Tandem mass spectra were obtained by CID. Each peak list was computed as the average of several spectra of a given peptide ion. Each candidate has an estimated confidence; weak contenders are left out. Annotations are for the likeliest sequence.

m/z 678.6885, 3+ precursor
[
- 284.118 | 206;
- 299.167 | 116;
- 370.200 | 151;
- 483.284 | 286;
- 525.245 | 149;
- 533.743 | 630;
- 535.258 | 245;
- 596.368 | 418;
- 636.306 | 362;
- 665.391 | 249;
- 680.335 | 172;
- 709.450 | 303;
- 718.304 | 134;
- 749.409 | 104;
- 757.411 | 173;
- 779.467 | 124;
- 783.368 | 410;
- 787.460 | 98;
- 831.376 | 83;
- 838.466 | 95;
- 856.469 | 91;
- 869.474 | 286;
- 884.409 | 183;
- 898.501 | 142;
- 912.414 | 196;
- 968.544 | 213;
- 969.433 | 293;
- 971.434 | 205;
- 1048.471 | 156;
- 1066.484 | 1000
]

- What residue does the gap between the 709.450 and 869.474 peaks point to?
  Gap: 160.024 | Match: cysteine (C) with carbamidomethylation | Residue mass: 160.031

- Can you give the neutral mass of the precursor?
  Result 2033.044 Da; calc: (m/z − 1.00728) × 3.

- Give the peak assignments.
  535.258 (y5) | 636.306 (y6) | 783.368 (y7) | 912.414 (y8) | 969.433 (y9) | 1066.484 (y10) | 533.743 (y10^2) | 299.167 (b3) | 483.284 (b5) | 596.368 (b6) | 709.450 (b7) | 869.474 (b8) | 968.544 (b9) | 1048.471 (y10-H2O) | 284.118 (int. PGE) | 370.200 (int. GQLA)

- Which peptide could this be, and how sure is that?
  IGQLAILC(cam)VPGEFTTMAGR
Confidence: almost certain, 99%
Lower-ranked matches: -

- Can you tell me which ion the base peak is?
  For m/z 1066.484, the assignment is y10: the last 10 residues (PGEFTTMAGR), charge 1+.

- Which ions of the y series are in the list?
  y5, y6, y7, y8, y9 and y10.